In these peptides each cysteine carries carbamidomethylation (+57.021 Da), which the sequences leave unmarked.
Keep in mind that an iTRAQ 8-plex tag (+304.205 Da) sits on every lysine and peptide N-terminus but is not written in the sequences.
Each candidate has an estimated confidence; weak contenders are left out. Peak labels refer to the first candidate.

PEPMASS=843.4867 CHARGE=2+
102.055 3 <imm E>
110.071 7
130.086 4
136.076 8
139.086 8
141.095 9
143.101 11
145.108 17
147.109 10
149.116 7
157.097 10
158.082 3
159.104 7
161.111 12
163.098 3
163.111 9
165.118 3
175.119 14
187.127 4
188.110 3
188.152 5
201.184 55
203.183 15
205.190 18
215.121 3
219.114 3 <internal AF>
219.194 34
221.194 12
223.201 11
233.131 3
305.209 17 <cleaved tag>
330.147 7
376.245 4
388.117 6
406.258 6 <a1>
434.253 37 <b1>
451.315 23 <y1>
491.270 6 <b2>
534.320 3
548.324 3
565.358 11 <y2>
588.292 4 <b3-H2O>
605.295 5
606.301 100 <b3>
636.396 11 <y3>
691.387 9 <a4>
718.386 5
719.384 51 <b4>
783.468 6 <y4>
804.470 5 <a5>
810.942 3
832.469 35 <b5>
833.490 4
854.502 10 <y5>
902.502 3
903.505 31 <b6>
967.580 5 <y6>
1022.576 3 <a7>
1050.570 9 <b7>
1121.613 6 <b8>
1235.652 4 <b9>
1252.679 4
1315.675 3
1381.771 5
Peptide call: EGDIIAFANK (firm)
Monoisotopic mass: 1684.9609 Da; Explained intensity: 52%; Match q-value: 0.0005; From protein: Thioredoxin domain-containing protein (PTTT1_LOCUS2460, A0A8J9WZI1); Protein positions: 72-81; Species: Phaeodactylum tricornutum; Neutral mass: 1684.959 Da

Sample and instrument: The biological source of the sample is Phaeodactylum tricornutum. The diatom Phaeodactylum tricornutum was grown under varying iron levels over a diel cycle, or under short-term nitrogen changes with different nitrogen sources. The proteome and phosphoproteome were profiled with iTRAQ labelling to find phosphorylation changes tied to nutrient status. Sample details: material: cells. Digested with trypsin. The peptides were measured on LTQ Orbitrap Velos.